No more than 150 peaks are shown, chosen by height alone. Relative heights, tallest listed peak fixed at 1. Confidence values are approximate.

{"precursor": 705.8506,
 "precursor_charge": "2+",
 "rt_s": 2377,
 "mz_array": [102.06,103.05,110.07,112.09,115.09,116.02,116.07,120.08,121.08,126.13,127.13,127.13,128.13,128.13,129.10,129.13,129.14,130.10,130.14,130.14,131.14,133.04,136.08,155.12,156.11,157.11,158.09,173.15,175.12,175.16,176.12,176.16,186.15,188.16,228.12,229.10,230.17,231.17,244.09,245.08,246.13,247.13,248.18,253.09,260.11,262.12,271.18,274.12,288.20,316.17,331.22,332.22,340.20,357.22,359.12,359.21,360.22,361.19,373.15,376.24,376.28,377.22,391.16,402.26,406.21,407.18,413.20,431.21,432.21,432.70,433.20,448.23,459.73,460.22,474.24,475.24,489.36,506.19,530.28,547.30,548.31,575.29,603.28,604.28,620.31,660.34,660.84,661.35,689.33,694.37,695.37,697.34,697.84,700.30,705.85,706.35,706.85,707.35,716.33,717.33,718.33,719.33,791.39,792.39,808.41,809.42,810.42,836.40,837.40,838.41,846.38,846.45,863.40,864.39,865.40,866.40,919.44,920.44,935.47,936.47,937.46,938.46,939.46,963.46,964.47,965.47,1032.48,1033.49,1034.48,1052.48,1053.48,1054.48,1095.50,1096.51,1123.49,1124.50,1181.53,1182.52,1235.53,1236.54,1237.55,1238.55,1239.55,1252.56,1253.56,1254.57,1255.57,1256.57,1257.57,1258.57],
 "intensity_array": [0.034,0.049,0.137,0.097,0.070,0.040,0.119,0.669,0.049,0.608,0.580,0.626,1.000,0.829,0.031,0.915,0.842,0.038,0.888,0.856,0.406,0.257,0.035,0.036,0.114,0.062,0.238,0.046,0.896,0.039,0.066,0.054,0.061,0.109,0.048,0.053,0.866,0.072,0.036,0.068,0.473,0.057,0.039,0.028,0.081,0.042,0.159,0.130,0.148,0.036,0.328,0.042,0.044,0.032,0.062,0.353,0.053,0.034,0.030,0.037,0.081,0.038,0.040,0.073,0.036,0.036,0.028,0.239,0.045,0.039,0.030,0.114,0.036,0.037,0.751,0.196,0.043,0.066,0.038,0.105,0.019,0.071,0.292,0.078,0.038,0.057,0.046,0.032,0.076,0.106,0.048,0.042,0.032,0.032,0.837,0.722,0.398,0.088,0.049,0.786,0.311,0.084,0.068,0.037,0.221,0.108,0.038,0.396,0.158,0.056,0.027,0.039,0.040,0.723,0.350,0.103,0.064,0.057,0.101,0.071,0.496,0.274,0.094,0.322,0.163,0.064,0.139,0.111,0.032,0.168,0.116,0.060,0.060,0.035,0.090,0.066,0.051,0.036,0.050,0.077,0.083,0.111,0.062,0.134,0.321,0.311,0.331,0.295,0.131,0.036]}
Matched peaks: y1 at 175.12, y2 at 288.20, y3 at 448.23, y4 at 547.30, y5 at 694.37, y6 at 808.41, y7 at 937.46, y8 at 1052.48, b1 at 359.21, b2 at 474.24, b3 at 603.28, b4 at 717.33, b5 at 864.39, b6 at 963.46, b7 at 1123.49, y1-H2O at 157.11, y1-NH3 at 158.09, y2-NH3 at 271.18, y3-NH3 at 431.21, y4-NH3 at 530.28, y6-NH3 at 791.39, y7-H2O at 919.44, y7-H2O 2+ at 460.22, b4-NH3 at 700.30, b5-H2O at 846.38, a1 at 331.22, a3 at 575.29, a4 at 689.33, a5 at 836.40, a6 at 935.47, a7 at 1095.50, precursor 2+ at 705.85, internal EN at 244.09, internal DE at 245.08, internal C(+57.02)I-CO at 246.13, internal VC(+57.02) at 260.11, internal NF at 262.12, internal C(+57.02)I at 274.12, internal DEN at 359.12, internal NFV at 361.19, internal ENF-H2O at 373.15, internal ENF at 391.16, internal FVC(+57.02) at 407.18, internal DENF at 506.19, immonium E at 102.06, immonium R-NH3 at 112.09, immonium F at 120.08, immonium C(cam) at 133.04, whole tag at 230.17, tag reporter at 126.13, tag reporter at 127.13, tag reporter at 127.13, tag reporter at 128.13, tag reporter at 128.13, tag reporter at 129.13, tag reporter at 129.14, tag reporter at 130.14, tag reporter at 130.14, tag reporter at 131.14, immonium F M+1 at 121.08, y1 M+1 at 176.12, whole tag M+1 at 231.17, internal C(+57.02)I-CO M+1 at 247.13, a1 M+1 at 332.22, b1 M+1 at 360.22, y3-NH3 M+1 at 432.21, b2 M+1 at 475.24, y4 M+1 at 548.31, b3 M+1 at 604.28, y5 M+1 at 695.37, precursor 2+ M+1 at 706.35, precursor 2+ M+2 at 706.85, precursor 2+ M+3 at 707.35, b4 M+1 at 718.33, b4 M+2 at 719.33, y6-NH3 M+1 at 792.39, y6 M+1 at 809.42, y6 M+2 at 810.42, a5 M+1 at 837.40, a5 M+2 at 838.41, b5 M+1 at 865.40, b5 M+2 at 866.40, y7-H2O M+1 at 920.44, a6 M+1 at 936.47, y7 M+1 at 938.46, y7 M+2 at 939.46, b6 M+1 at 964.47, b6 M+2 at 965.47, y8 M+1 at 1053.48, y8 M+2 at 1054.48, a7 M+1 at 1096.51, b7 M+1 at 1124.50
Peptide candidates:
  (+229.16)-EDENFVC(+57.02)IR [99%]
Calculated mass: 1409.6812 Da; Precursor error: +3.9 ppm; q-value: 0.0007; Measured neutral mass: 1409.687 Da; Stretches of unproven order: none

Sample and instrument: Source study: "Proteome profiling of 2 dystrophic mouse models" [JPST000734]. The sample was obtained from Mus musculus. Recorded for this sample: strain: C57BL/6 background; material: tibialis anterior muscle; health: mixed: healthy and Duchenne muscular dystrophy models; multiplexed genotypes: wild type, mdx, mdx52 (3 mice each); fraction: IEF fraction 21. Proteins were proteolysed with trypsin. Note that the data were acquired on Q Exactive with HCD fragmentation.